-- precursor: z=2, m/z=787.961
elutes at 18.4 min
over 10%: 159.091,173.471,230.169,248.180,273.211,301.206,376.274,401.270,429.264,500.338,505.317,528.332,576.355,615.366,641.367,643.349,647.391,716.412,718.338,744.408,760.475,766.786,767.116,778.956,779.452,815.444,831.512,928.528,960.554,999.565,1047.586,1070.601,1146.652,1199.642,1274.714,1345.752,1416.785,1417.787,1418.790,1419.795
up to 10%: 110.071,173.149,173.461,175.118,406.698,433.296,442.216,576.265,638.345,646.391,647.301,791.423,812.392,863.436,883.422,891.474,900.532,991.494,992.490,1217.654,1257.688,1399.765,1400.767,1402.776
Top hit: [+229.1629]-AQVSEAIAAEK[+229.1629] (confident)
PTMs: a TMT 6/10/11-plex tag on the N-terminus and a TMT 6/10/11-plex tag on K11
Elemental formula: C63[13C]8H121N15[15N]2O22
Monoisotopic mass: 1573.9081 Da
Organism: Chaetomium thermophilum
Fragment ions: 376.27 (y1), 505.32 (y2), 576.36 (y3), 647.39 (y4), 760.48 (y5), 831.51 (y6), 960.55 (y7), 1047.59 (y8), 1146.65 (y9), 1274.71 (y10), 301.21 (b1), 429.26 (b2), 528.33 (b3), 615.37 (b4), 744.41 (b5), 815.44 (b6), 928.53 (b7), 999.57 (b8), 1070.60 (b9), 1199.64 (b10), 1257.69 (y10-NH3), 273.21 (a1), 401.27 (a2), 500.34 (a3), 716.41 (a5), 900.53 (a7), 778.96 (parent-H2O^2+), 779.45 (parent-NH3^2+), 230.17 (whole tag)

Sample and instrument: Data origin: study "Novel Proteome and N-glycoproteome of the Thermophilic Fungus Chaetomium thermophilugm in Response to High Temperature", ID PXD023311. The sample was taken from Thermochaetoides thermophila. Conditions of this sample: strain: CGMCC 3.17990; material: mycelium; medium: CCM medium; time: 3 days growth; temperature: 30, 50 and 55 °C mixed in one TMT set; fraction: 13. The enzyme used for digestion was trypsin. Spectra from Q Exactive Plus, fragmentation method HCD.